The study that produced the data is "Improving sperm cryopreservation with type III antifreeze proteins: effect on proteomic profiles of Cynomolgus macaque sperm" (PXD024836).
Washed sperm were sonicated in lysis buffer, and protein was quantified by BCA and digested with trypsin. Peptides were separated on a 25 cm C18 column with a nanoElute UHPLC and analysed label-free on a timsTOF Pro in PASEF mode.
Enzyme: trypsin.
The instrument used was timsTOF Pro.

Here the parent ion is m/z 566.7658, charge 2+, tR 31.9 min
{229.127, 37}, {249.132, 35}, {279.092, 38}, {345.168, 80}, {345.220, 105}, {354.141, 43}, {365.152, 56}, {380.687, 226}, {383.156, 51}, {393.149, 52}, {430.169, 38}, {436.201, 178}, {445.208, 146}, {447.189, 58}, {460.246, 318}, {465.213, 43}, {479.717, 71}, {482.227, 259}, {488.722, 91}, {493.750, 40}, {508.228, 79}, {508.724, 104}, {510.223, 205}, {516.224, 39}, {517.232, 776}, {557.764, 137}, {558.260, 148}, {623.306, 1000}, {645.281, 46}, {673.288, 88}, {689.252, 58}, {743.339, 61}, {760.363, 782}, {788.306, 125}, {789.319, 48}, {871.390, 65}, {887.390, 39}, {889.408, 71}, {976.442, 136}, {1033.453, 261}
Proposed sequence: VGSEHYDVAR
How sure: firm
Close rivals: none in contention
PTMs: none; Monoisotopic mass: 1131.5309 Da; Precursor mass error: -12.2 ppm; Matched intensity: 89%; Bonds covered: 9 of 9; Measured neutral mass: 1131.517 Da; Specificity: one end was not made by the enzyme
Identified fragments: 229.13 is y2-NH3; 345.22 is y3; 380.69 is y6^2; 430.17 is EHY internal; 436.20 is y7-H2O^2; 445.21 is y7^2; 460.25 is y4; 479.72 is b9^2; 482.23 is a5; 488.72 is y8^2; 508.23 is y9-H2O^2; 508.72 is y9-NH3^2; 510.22 is b5; 517.23 is y9^2; 557.76 is prec-H2O^2; 558.26 is prec-NH3^2; 623.31 is y5; 673.29 is b6; 743.34 is y6-NH3; 760.36 is y6; 788.31 is b7; 871.39 is y7-H2O; 887.39 is b8; 889.41 is y7; 976.44 is y8; 1033.45 is y9